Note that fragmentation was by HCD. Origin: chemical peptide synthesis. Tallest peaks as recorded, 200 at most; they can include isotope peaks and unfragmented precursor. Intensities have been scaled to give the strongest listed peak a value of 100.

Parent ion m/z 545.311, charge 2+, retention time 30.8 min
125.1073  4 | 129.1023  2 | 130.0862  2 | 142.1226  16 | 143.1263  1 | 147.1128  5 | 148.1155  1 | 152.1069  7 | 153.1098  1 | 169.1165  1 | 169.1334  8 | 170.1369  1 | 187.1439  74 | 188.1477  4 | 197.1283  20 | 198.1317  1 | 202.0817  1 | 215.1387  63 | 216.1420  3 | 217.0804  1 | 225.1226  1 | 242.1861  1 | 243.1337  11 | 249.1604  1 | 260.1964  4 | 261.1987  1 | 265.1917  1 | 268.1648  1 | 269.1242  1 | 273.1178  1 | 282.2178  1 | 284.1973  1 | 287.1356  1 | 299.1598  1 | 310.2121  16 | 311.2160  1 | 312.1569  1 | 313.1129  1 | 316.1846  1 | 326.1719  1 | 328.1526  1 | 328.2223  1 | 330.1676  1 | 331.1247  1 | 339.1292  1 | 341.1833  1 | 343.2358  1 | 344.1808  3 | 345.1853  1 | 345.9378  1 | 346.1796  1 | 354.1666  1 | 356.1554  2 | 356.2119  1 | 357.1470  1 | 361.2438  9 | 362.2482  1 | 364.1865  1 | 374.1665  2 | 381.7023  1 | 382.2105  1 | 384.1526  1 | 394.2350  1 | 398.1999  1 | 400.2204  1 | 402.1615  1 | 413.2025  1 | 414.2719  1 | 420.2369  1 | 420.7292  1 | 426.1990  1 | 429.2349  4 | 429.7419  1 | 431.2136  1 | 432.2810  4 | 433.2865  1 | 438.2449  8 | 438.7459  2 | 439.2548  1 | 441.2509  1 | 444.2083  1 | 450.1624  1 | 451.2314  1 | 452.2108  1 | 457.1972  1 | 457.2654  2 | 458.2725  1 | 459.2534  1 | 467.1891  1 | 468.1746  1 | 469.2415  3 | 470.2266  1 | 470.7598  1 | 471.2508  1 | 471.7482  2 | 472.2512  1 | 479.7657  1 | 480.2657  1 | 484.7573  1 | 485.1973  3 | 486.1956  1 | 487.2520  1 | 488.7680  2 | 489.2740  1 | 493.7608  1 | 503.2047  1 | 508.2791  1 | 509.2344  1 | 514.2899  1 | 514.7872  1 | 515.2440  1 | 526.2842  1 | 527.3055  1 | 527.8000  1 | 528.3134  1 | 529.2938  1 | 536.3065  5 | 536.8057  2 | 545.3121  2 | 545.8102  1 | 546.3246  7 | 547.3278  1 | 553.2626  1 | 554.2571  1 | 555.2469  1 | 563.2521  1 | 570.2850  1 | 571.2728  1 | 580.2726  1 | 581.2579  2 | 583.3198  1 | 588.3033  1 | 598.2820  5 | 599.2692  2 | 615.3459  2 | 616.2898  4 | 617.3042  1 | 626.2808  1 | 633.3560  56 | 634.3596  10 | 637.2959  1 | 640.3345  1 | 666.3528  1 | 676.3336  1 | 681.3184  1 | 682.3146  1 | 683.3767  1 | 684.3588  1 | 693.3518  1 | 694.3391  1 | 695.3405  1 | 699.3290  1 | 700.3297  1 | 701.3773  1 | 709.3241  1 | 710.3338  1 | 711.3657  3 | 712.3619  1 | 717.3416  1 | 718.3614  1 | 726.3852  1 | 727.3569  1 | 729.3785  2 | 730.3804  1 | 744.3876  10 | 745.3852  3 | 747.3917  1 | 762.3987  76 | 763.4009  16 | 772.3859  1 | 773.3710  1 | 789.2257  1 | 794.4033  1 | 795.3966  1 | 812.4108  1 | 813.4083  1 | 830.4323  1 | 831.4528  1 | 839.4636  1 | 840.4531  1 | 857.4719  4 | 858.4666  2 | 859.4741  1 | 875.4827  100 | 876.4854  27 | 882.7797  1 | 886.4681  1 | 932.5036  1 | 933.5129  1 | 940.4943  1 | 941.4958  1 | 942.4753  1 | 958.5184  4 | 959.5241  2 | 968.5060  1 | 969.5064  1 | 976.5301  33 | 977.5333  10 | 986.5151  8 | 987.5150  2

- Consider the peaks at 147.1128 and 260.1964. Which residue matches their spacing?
  A gap of 113.0836 fits leucine or isoleucine (L/I), residue mass 113.0841.

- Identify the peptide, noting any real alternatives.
  LTLESNATLK (prob. 99%)

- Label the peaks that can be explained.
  {"129.1023": "y1-H2O", "130.0862": "y1-NH3", "147.1128": "y1", "148.1155": "y1 13C", "187.1439": "a2", "188.1477": "a2 13C", "197.1283": "b2-H2O", "198.1317": "b2-H2O 13C", "202.0817": "internal-SN", "215.1387": "b2", "216.1420": "b2 13C", "217.0804": "internal-ES", "225.1226": "internal-LE-H2O", "242.1861": "y2-H2O", "243.1337": "internal-LE", "260.1964": "y2", "261.1987": "y2 13C", "269.1242": "internal-NAT-H2O", "273.1178": "internal-SNA", "287.1356": "internal-NAT", "310.2121": "b3-H2O", "311.2160": "b3-H2O 13C", "312.1569": "internal-LES-H2O", "313.1129": "internal-ESN-H2O", "326.1719": "internal-TLE-H2O", "328.2223": "b3", "330.1676": "internal-LES", "331.1247": "internal-ESN", "343.2358": "y3-H2O", "344.1808": "internal-TLE", "345.1853": "internal-TLE 13C", "361.2438": "y3", "362.2482": "y3 13C", "374.1665": "internal-SNAT", "381.7023": "y7 2+", "400.2204": "internal-NATL", "402.1615": "internal-ESNA", "414.2719": "y4-H2O", "429.2349": "y8-H2O 2+", "431.2136": "internal-TLES", "432.2810": "y4", "433.2865": "y4 13C", "438.2449": "y8 2+", "438.7459": "y8 2+ 13C", "439.2548": "b4-H2O", "444.2083": "internal-LESN", "457.2654": "b4", "458.2725": "b4 13C", "479.7657": "y9-H2O 2+", "480.2657": "y9-H2O 2+ 13C", "488.7680": "y9 2+", "489.2740": "y9 2+ 13C", "526.2842": "b5-H2O", "529.2938": "y5-NH3", "536.3065": "parent-H2O 2+", "536.8057": "parent-H2O 2+ 13C", "545.3121": "parent 2+", "545.8102": "parent 2+ 13C", "615.3459": "y6-H2O", "633.3560": "y6", "634.3596": "y6 13C", "640.3345": "b6-H2O", "701.3773": "a7", "711.3657": "b7-H2O", "729.3785": "b7", "730.3804": "b7 13C", "744.3876": "y7-H2O", "745.3852": "y7-H2O 13C", "762.3987": "y7", "763.4009": "y7 13C", "812.4108": "b8-H2O", "813.4083": "b8-H2O 13C", "830.4323": "b8", "857.4719": "y8-H2O", "875.4827": "y8", "876.4854": "y8 13C", "958.5184": "y9-H2O", "959.5241": "y9-H2O 13C", "976.5301": "y9", "977.5333": "y9 13C"}

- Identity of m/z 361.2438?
  Ion y3 is the peak at m/z 361.2438: the last 3 residues (TLK), charge 1+.